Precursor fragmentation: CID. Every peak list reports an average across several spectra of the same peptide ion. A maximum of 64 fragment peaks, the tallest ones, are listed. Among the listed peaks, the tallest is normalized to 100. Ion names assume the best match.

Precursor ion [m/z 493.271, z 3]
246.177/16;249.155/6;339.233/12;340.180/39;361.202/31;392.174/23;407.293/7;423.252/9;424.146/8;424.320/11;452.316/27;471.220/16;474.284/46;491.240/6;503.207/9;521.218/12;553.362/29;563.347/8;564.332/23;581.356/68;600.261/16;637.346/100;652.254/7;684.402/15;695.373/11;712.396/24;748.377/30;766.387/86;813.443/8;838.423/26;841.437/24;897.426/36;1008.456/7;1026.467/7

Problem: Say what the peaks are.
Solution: 246.177 [y2 +VK] | 361.202 [y3 +D] | 474.284 [y4 +I] | 637.346 [y5 +Y] | 766.387 [y6 +E] | 897.426 [y7 +M] | 1026.467 [y8 +E] | 339.233 [b3 +KLP] | 452.316 [b4 +L] | 581.356 [b5 +E] | 712.396 [b6 +M] | 841.437 [b7 +E] | 748.377 [y6-H2O] | 1008.456 [y8-H2O] | 563.347 [b5-H2O] | 564.332 [b5-NH3] | 695.373 [b6-NH3] | 424.320 [a4] | 553.362 [a5] | 684.402 [a6] | 813.443 [a7] | 340.180 [PLE internal] | 392.174 [YID internal] | 424.146 [MEY internal] | 471.220 [PLEM internal] | 491.240 [YIDV internal] | 503.207 [LEME internal] | 521.218 [EYID internal] | 600.261 [PLEME internal]

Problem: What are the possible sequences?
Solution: KLPLEMEYIDVK [0.99]

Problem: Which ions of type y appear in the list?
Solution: y2, y3, y4, y5, y6, y7 and y8.

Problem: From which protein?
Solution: Methylthioribose-1-phosphate isomerase (IDI2, B6TZD1), residues 24 to 35.

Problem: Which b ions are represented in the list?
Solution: b3, b4, b5, b6 and b7.